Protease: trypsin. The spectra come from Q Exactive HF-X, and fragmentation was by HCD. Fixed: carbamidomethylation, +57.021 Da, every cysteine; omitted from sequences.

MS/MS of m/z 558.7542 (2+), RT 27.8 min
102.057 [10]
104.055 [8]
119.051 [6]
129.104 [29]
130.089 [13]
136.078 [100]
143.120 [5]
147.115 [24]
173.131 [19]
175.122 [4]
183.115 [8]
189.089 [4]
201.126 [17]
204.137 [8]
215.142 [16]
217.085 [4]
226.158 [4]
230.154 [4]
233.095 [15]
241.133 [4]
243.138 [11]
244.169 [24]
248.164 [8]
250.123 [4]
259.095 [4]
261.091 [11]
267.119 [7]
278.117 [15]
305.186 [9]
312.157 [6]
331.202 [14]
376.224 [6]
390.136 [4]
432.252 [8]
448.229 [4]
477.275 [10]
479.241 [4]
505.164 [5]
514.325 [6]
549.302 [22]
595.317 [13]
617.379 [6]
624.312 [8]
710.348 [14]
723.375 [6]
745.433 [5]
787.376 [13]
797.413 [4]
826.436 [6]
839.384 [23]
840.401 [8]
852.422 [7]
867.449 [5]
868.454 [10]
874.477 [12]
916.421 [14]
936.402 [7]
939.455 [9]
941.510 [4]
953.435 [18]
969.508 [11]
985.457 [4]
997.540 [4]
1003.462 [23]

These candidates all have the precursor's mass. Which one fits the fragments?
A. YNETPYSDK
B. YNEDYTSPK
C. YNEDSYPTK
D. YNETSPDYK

Candidate B: YNEDYTSPK. Compare the matched b and y ions: 5 for A, 9 for B, 7 for C and 5 for D.

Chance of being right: 0.99
Identified fragments: 102.057 is Imm-E | 129.104 is y1-H2O+ | 130.089 is y1-NH3+ | 136.078 is Imm-Y | 147.115 is y1+ | 189.089 is TS internal | 226.158 is y2-H2O+ | 244.169 is y2+ | 250.123 is a2+ | 261.091 is b2-NH3+ | 278.117 is b2+ | 331.202 is y3+ | 390.136 is b3-NH3+ | 432.252 is y4+ | 505.164 is b4-NH3+ | 595.317 is y5+ | 710.348 is y6+ | 839.384 is y7+ | 936.402 is y8-NH3+ | 953.435 is y8+
Likely also present: LSEYM(+15.99)TATGK/2 at m/z 558.77, with 201.126 is b2+ | 204.137 is y2+ | 305.186 is y3+ | 376.224 is y4+ | 477.275 is y5+ | 624.312 is y6+ | 787.376 is y7+ | 916.421 is y8+